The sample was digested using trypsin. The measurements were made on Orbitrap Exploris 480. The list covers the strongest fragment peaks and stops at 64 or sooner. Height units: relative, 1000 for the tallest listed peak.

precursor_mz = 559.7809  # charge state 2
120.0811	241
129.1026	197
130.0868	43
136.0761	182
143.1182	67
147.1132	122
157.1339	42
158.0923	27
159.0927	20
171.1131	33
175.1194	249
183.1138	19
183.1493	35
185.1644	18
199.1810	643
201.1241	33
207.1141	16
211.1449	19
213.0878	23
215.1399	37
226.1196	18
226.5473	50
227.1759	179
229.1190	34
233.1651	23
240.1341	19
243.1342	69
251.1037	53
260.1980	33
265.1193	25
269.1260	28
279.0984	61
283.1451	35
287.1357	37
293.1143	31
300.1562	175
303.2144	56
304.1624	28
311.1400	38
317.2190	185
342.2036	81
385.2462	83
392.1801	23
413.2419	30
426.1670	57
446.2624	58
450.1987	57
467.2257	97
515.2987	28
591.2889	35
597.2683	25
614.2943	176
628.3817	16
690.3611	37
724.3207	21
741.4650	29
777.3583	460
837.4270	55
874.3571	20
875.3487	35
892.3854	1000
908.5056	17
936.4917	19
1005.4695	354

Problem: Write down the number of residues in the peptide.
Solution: A total of 8 residues.

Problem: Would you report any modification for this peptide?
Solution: None to report.

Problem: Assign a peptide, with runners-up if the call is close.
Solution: ILDYFYER (99%)

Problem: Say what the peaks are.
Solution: {"120.0811": "F immonium", "136.0761": "Y immonium", "158.0923": "y1-NH3", "175.1194": "y1", "199.1810": "a2", "201.1241": "int LD-CO", "227.1759": "b2", "229.1190": "int LD", "251.1037": "int DY-CO", "265.1193": "int YE-CO", "279.0984": "int DY", "283.1451": "int YF-CO", "287.1357": "y2-NH3", "293.1143": "int YE", "304.1624": "y2", "311.1400": "int YF", "342.2036": "b3", "392.1801": "int LDY", "426.1670": "int DYF", "450.1987": "y3-NH3", "467.2257": "y3", "597.2683": "y4-NH3", "614.2943": "y4", "777.3583": "y5", "892.3854": "y6", "1005.4695": "y7"}

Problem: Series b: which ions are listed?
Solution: b2 and b3.

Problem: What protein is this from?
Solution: Orotidine 5'-phosphate decarboxylase (Ferpe_0841, H9UBR4), residues 60 to 67.

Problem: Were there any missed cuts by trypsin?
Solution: Missed sites: 0.